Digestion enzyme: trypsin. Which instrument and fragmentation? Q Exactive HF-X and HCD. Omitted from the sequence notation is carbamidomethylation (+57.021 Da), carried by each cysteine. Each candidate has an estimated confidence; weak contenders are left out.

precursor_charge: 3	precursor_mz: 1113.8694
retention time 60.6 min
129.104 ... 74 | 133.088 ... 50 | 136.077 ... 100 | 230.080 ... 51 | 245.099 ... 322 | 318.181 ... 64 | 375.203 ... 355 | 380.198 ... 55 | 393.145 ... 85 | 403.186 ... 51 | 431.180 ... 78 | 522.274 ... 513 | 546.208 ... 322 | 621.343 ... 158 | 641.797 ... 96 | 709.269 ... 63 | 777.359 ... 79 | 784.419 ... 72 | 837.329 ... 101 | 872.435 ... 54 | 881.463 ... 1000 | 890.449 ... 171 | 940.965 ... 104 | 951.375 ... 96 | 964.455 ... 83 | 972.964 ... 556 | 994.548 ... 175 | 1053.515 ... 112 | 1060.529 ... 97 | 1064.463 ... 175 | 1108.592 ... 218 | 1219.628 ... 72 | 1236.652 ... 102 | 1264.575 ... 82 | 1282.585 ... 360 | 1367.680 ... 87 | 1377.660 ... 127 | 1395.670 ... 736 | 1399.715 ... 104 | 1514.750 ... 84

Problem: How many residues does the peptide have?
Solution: Residues: 28.

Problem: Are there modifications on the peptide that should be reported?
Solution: Modified: yes (oxidation on M14).

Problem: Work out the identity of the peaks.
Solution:
| m/z | ion |
|---|---|
| 129.104 | y1-H2O+ |
| 136.077 | immonium Y |
| 230.080 | int(ND) |
| 245.099 | int(PM[+15.9949]) |
| 318.181 | y3+ |
| 375.203 | y4+ |
| 380.198 | b3+ |
| 393.145 | int(YND) |
| 431.180 | int(PM[+15.9949]W) |
| 522.274 | y5+ |
| 546.208 | int(PM[+15.9949]WD) |
| 621.343 | y6+ |
| 641.797 | b11++ |
| 709.269 | int(PM[+15.9949]WDY) |
| 777.359 | b7+ |
| 837.329 | int(PM[+15.9949]WDYQ) |
| 872.435 | b8-H2O+ |
| 881.463 | y8+ |
| 890.449 | b8+ |
| 940.965 | y16-CH4SO++ |
| 964.455 | y16-NH3++ |
| 972.964 | y16++ |
| 994.548 | y9+ |
| 1053.515 | b9+ |
| 1108.592 | y10+ |
| 1219.628 | y11-NH3+ |
| 1236.652 | y11+ |
| 1264.575 | b11-H2O+ |
| 1282.585 | b11+ |
| 1367.680 | a12+ |
| 1377.660 | b12-H2O+ |
| 1395.670 | b12+ |
| 1399.715 | y12+ |
| 1514.750 | y13+ |

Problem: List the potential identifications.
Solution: EIHGPNELYNDIPM[+15.9949]WDYQNLPYVFGGNK
Probability: 0.99

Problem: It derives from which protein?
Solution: Alpha-keto-acid decarboxylase (RAK27_02495, A0AAW9JPW6, Carnobacterium maltaromaticum), residues 465 to 492.

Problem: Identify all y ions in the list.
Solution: y3, y4, y5, y6, y8, y9, y10, y11, y12, y13 and y16.

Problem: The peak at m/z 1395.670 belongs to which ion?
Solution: The ion b12+ gives the peak at m/z 1395.670; it corresponds to the first 12 residues (EIHGPNELYNDI), charge 1+.

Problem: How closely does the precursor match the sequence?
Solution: A theoretical m/z of 1113.8520 puts the error at +15.6 ppm.